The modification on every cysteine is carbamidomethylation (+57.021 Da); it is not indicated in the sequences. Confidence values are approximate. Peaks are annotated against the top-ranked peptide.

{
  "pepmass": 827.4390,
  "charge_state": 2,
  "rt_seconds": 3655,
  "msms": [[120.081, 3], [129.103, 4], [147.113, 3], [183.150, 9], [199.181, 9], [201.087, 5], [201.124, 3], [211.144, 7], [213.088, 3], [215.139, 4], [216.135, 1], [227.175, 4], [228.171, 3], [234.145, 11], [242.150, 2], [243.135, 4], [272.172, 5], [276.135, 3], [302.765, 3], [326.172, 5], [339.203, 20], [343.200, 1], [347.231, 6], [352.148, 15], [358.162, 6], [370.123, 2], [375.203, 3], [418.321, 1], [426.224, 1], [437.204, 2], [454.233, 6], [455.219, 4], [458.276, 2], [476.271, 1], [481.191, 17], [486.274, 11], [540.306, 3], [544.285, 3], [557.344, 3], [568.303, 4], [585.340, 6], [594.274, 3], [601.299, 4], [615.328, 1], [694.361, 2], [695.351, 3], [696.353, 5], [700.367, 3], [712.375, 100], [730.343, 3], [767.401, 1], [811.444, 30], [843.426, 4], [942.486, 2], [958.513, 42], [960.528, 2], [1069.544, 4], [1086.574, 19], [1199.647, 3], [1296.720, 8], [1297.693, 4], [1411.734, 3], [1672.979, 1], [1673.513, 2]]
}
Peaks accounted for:
mz,ion
272.172,y2+
544.285,y5+
615.328,y6+
712.375,y7+
811.444,y8+
958.513,y9+
1086.574,y10+
1199.647,y11+
1296.720,y12+
1411.734,y13+
243.135,b2+
358.162,b3+
455.219,b4+
568.303,b5+
696.353,b6+
843.426,b7+
942.486,b8+
694.361,y7-H2O+
695.351,y7-NH3+
1069.544,y10-NH3+
437.204,b4-H2O+
215.139,a2+
540.306,a5+
183.150,internal-PL-CO
211.144,internal-PL
213.088,internal-DP
242.150,internal-LQ
276.135,internal-QF
326.172,internal-DPL
339.203,internal-PLQ
375.203,internal-QFV
454.233,internal-DPLQ
486.274,internal-PLQF
585.340,internal-PLQFV
120.081,F immonium
Assignment: IEDPLQFVPAGTNPR
Probability correct: 90%
Chemical formula: C74H116N20O23 | Calculated monoisotopic mass: 1652.8522 Da | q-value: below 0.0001

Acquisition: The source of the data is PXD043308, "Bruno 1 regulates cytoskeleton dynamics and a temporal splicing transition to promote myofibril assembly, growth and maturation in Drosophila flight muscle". Taxon: Drosophila melanogaster. Experimental condition: material: flight muscle. Protease used: trypsin. Instrument: Q Exactive HF (fragmentation by HCD).